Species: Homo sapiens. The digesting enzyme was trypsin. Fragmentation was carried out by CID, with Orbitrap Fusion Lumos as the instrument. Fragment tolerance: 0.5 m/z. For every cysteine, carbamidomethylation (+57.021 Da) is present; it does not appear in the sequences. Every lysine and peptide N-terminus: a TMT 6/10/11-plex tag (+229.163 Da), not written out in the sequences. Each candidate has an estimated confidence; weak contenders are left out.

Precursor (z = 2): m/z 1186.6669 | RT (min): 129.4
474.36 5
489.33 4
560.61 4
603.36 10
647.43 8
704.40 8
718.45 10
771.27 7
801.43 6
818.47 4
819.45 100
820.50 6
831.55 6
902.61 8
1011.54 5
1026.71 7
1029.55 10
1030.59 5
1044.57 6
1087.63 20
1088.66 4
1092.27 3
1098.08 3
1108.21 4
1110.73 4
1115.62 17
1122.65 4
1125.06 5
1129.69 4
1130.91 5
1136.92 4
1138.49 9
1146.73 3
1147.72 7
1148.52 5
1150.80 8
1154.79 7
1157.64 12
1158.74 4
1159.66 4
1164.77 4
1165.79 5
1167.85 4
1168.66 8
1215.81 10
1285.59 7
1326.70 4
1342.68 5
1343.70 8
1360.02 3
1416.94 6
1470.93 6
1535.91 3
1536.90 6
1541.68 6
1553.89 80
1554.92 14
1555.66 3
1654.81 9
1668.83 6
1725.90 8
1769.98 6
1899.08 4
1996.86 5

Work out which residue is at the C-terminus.
Lysine [K].

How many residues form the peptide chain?
Length: 18 residues.

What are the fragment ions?
y2+ 489.33; y4+ 647.43; y5+ 718.45; y6+ 831.55; y7+ 902.61; y9+ 1087.63; y10+ 1215.81; y11+ 1343.70; y13+ 1553.89; y14+ 1668.83; y15+ 1769.98; y16+ 1899.08; b2+ 474.36; b3+ 603.36; b4+ 704.40; b5+ 819.45; b7+ 1029.55; b8+ 1157.64; b9+ 1285.59; b10+ 1342.68; b12+ 1541.68; b13+ 1654.81; b14+ 1725.90; y11-NH3+ 1326.70; y13-H2O+ 1535.91; y13-NH3+ 1536.90; b5-H2O+ 801.43; b7-H2O+ 1011.54; a8+ 1129.69; b5+ isotope 820.50; y9+ isotope 1088.66; b8+ isotope 1158.74; y13+ isotope 1554.92

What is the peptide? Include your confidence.
IMETDPLQQGQALASALK (0.99)

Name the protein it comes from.
Guanine nucleotide-binding protein-like 3-like protein (GNL3L, Q9NVN8), residues 529 to 546.

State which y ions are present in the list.
y2, y4, y5, y6, y7, y9, y10, y11, y13, y14, y15 and y16.